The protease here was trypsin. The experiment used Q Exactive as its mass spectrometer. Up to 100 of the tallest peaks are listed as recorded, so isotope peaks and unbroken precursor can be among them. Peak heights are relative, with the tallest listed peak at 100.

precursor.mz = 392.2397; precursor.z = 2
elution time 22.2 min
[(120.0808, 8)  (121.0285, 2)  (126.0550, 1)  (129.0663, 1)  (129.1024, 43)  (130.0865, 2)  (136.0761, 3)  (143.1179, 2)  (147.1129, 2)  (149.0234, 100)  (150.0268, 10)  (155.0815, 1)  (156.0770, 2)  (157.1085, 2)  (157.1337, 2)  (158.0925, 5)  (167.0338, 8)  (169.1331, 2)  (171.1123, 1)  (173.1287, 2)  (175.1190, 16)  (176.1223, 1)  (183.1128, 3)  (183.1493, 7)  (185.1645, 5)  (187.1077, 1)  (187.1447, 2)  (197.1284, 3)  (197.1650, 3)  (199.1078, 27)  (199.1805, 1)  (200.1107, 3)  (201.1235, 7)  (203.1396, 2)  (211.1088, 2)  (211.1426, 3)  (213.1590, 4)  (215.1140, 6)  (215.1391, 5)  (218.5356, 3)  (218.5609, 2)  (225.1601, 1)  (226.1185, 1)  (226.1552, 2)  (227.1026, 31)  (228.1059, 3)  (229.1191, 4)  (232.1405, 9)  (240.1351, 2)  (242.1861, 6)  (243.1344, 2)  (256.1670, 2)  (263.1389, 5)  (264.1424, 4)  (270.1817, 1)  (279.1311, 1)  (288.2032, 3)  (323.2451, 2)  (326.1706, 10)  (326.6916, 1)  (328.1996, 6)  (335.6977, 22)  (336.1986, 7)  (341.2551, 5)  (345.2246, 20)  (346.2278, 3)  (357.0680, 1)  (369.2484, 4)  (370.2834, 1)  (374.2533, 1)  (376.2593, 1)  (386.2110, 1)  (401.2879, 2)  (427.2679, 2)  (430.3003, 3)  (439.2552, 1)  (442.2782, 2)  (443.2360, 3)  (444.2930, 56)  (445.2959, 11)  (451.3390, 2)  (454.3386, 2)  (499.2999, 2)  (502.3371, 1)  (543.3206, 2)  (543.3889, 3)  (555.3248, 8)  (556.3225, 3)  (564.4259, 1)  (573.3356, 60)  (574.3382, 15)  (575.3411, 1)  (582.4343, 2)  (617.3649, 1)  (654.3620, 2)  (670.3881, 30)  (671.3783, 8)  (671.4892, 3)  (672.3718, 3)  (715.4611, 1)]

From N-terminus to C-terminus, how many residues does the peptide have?
7 residues long.

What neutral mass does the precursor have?
Evaluating 2 × (m/z − 1.00728) gives 782.465 Da.

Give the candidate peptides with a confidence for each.
- IPEVIGR - very high, 99%

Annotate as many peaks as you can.
143.1179 int. IG-CO, 157.1085 y1-H2O, 158.0925 y1-NH3, 171.1123 int. IG, 175.1190 y1, 176.1223 y1 13C, 183.1493 a2, 185.1645 int. VI-CO, 199.1078 int. PE-CO, 200.1107 int. PE-CO 13C, 201.1235 int. EV-CO, 211.1088 int. EV-H2O, 211.1426 b2, 213.1590 int. VI, 215.1140 y2-NH3, 227.1026 int. PE, 228.1059 int. PE 13C, 229.1191 int. EV, 232.1405 y2, 270.1817 int. VIG, 326.1706 int. PEV, 326.6916 y6-H2O^2+, 328.1996 y3-NH3, 335.6977 y6^2+, 336.1986 y6^2+ 13C, 345.2246 y3, 346.2278 y3 13C, 427.2679 y4-NH3, 439.2552 b4, 444.2930 y4, 445.2959 y4 13C, 555.3248 y5-H2O, 573.3356 y5, 574.3382 y5 13C, 575.3411 y5 13C2, 670.3881 y6